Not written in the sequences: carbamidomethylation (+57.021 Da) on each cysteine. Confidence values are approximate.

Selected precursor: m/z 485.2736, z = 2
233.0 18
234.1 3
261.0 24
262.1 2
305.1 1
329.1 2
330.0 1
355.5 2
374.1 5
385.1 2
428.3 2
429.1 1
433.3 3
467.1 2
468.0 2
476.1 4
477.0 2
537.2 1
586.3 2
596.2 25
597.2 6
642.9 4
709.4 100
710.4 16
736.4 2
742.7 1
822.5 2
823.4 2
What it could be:
  FLEFKASK	confident
PTMs: none
Error: -0.5 ppm
Share of listed intensity explained: 72%
Bonds covered: 5 of 7
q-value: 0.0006
Taxon: Homo sapiens
Observed mass: 968.533 Da
Residues the ladder does not order: E3-F4, K5-A6
What each peak is:
233.0 a2
234.1 y2
261.0 b2
433.3 y4
537.2 b4
709.4 y6
710.4 y6 isotope
736.4 b6
822.5 y7
823.4 b7

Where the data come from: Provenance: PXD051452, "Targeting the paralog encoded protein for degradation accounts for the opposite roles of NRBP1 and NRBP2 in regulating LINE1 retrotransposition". Sampled organism(s): Homo sapiens. Sample details: strain: MCF-7; material: cells; extract: immunoprecipitate, in-gel trypsin digest. Digestion: trypsin. Expect fragment mass errors of up to 0.5 m/z.